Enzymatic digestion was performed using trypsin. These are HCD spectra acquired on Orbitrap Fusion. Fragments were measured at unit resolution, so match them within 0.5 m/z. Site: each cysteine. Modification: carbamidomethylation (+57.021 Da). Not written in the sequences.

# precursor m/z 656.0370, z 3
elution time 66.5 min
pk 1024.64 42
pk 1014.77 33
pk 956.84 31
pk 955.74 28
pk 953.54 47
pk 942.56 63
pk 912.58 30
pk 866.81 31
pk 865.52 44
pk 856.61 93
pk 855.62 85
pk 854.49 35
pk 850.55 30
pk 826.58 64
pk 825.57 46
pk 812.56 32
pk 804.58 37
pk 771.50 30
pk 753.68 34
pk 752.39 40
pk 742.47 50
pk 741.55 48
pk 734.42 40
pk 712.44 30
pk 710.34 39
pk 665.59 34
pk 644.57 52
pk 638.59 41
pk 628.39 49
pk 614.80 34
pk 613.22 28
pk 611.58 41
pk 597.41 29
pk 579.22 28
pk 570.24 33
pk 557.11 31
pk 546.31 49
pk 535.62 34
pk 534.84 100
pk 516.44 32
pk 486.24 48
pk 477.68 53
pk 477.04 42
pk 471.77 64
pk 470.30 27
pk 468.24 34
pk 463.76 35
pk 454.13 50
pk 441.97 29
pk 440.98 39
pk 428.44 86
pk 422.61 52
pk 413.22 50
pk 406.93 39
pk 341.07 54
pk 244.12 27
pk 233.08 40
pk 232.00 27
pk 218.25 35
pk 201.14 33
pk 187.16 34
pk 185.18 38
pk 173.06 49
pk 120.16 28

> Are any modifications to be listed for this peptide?
No, none to report.

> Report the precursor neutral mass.
With 1.00728 as the proton mass, (m/z − 1.00728) × 3 = 1965.089 Da.

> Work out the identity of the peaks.
y8 at 855.62, y9 2+ at 471.77, y9 at 942.56, b8 at 953.54, b7 at 825.57, b9 at 1024.64, a2 or b3 2+ at 185.18, y2 at 218.25, b5 at 597.41

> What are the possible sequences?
{"VIRDLLDQASPDQIALAK": "99%"}

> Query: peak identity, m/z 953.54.
Ion: b8. m/z: 953.54. Corresponds to the first 8 residues (VIRDLLDQ), charge 1+.

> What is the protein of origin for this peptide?
Shikimate kinase (aroK, A0A2N9ASR7), residues 101 to 118.